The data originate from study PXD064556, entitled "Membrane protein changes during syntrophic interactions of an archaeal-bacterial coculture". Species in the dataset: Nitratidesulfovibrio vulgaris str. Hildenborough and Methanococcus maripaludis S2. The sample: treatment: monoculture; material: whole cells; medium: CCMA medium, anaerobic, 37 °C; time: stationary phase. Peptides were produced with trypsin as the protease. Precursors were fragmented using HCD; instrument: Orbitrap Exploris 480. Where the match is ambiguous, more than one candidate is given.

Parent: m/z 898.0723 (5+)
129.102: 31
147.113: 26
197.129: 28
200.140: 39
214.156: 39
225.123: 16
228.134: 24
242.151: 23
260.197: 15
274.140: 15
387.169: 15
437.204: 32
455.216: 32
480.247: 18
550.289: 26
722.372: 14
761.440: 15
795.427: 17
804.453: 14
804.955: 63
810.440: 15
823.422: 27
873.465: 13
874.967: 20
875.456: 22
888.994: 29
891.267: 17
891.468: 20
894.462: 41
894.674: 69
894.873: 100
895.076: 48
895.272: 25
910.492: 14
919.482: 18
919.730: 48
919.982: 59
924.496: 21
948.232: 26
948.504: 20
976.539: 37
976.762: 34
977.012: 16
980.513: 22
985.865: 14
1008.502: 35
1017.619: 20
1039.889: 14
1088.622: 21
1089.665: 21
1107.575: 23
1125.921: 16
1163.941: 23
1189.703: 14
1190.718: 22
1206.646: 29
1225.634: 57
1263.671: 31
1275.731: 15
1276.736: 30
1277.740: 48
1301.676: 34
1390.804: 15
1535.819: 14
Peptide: QLETINIGELEEYILKYKDAFQVEEGKVVVNATEIGFEK
Match confidence: 90%
Also possible: none found
Calculated mass: 4485.3207 Da | Explained intensity: 44% | Cleavages seen: 15 of 38 | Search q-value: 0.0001 | Source protein: Large ribosomal subunit protein uL15 (rpl15, Q6LXD1) | Position in protein: 69-107 | Neutral mass: 4485.325 Da
Peaks accounted for:
129.102: 31 "y1-H2O"
147.113: 26 "y1"
197.129: 28 "unknown"
200.140: 39 "unknown"
214.156: 39 "a2"
225.123: 16 "b2-NH3"
228.134: 24 "unknown"
242.151: 23 "b2"
260.197: 15 "unknown"
274.140: 15 "unknown"
387.169: 15 "unknown"
437.204: 32 "unknown"
455.216: 32 "b4-NH3"
480.247: 18 "y4"
550.289: 26 "unknown"
722.372: 14 "y6"
761.440: 15 "unknown"
795.427: 17 "b7-NH3"
804.453: 14 "unknown"
804.955: 63 "unknown"
810.440: 15 "y15++"
823.422: 27 "y7"
873.465: 13 "unknown"
874.967: 20 "y16++"
875.456: 22 "unknown"
888.994: 29 "unknown"
891.267: 17 "unknown"
891.468: 20 "unknown"
894.462: 41 "y8"
894.674: 69 "parent-NH3^5"
894.873: 100 "parent-NH3^5 M+1"
895.076: 48 "parent-NH3^5 M+2"
895.272: 25 "parent-NH3^5 M+3"
910.492: 14 "unknown"
919.482: 18 "unknown"
919.730: 48 "unknown"
919.982: 59 "unknown"
924.496: 21 "y17++"
948.232: 26 "unknown"
948.504: 20 "unknown"
976.539: 37 "unknown"
976.762: 34 "unknown"
977.012: 16 "unknown"
980.513: 22 "b9-H2O"
985.865: 14 "unknown"
1008.502: 35 "y9"
1017.619: 20 "unknown"
1039.889: 14 "y27+++"
1088.622: 21 "unknown"
1089.665: 21 "unknown"
1107.575: 23 "y10"
1125.921: 16 "y29+++"
1163.941: 23 "unknown"
1189.703: 14 "unknown"
1190.718: 22 "unknown"
1206.646: 29 "y11"
1225.634: 57 "y32+++"
1263.671: 31 "unknown"
1275.731: 15 "unknown"
1276.736: 30 "unknown"
1277.740: 48 "unknown"
1301.676: 34 "unknown"
1390.804: 15 "unknown"
1535.819: 14 "unknown"